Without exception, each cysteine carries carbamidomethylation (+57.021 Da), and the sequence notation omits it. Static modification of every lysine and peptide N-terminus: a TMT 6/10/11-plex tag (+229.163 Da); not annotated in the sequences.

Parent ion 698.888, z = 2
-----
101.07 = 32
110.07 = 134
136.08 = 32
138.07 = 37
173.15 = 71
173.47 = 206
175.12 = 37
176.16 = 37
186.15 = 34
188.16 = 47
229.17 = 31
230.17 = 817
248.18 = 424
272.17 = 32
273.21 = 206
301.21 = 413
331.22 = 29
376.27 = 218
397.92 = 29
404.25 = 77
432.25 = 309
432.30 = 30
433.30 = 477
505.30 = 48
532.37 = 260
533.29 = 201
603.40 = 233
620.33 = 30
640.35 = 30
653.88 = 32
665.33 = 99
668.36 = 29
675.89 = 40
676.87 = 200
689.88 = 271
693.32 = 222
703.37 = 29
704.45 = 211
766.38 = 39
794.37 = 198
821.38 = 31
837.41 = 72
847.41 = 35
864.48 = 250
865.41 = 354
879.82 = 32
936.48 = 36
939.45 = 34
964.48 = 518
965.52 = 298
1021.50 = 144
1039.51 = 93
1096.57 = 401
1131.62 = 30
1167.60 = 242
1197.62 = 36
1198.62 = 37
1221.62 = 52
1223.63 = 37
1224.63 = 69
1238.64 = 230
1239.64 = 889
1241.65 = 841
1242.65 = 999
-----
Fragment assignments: 376.27 = y1, 433.30 = y2, 532.37 = y3, 603.40 = y4, 704.45 = y5, 864.48 = y6, 965.52 = y7, 1096.57 = y8, 301.21 = b1, 432.25 = b2, 533.29 = b3, 693.32 = b4, 794.37 = b5, 865.41 = b6, 964.48 = b7, 1021.50 = b8, 847.41 = b6-H2O, 273.21 = a1, 404.25 = a2, 505.30 = a3, 665.33 = a4, 766.38 = a5, 837.41 = a6, 936.48 = a7, 689.88 = p-H2O(2+), 230.17 = whole tag
Possible peptides:
* AMTCTAVGK [0.99]
Chemical formula: C53[13C]8H107N13[15N]2O17S2 | Matched intensity: 55% | Backbone bonds with an ion: 8 of 8 | Observed mass: 1395.761 Da

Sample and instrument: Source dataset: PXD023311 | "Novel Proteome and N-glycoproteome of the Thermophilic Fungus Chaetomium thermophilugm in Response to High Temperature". Species: Thermochaetoides thermophila. Sample details: strain: CGMCC 3.17990; material: mycelium; medium: CCM medium; time: 3 days growth; temperature: 30, 50 and 55 °C mixed in one TMT set; fraction: 17. The enzyme used for digestion was trypsin. Fragment spectra were generated by HCD and measured on Q Exactive Plus.